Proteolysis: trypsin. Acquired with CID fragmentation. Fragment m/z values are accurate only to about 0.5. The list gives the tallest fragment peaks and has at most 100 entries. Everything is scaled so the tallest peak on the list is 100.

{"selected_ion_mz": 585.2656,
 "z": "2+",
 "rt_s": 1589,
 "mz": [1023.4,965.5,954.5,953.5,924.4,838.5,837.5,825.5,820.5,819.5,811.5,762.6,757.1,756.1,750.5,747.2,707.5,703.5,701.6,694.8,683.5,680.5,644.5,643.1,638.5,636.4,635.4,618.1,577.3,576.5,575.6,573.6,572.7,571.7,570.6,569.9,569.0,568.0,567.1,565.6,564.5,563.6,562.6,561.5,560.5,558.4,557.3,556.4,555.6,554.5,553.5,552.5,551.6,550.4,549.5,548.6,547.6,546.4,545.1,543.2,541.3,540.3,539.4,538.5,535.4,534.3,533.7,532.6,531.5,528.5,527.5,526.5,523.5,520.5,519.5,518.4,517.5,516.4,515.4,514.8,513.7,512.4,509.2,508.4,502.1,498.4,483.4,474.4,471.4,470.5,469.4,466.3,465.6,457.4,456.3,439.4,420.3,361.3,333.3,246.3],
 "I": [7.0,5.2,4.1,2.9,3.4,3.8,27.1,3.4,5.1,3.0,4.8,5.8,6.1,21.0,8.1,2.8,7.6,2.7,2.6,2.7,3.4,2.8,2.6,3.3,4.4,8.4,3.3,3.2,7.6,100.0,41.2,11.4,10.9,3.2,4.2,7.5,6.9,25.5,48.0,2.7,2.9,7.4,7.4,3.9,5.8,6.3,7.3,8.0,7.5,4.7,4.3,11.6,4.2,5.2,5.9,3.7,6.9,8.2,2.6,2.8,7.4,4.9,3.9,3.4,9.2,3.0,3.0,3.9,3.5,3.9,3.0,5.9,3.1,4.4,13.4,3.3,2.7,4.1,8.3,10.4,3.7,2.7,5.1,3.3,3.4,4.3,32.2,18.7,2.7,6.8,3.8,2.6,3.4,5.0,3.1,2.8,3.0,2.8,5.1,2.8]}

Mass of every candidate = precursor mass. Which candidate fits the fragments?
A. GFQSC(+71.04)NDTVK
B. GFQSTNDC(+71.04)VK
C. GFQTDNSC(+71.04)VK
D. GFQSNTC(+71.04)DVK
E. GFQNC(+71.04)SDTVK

D
Matched b and y ions by option: 11 for A, 12 for B, 11 for C, 15 for D and 9 for E.

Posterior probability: 90%
Interpreted peaks: 246.3: y2, 361.3: y3, 535.4: y4, 636.4: y5, 750.5: y6, 837.5: y7, 965.5: y8, 483.4: y8^2, 333.3: b3, 420.3: b4, 534.3: b5, 635.4: b6, 924.4: b8, 1023.4: b9, 474.4: y8-H2O^2, 576.5: p-H2O^2, 838.5: y7 13C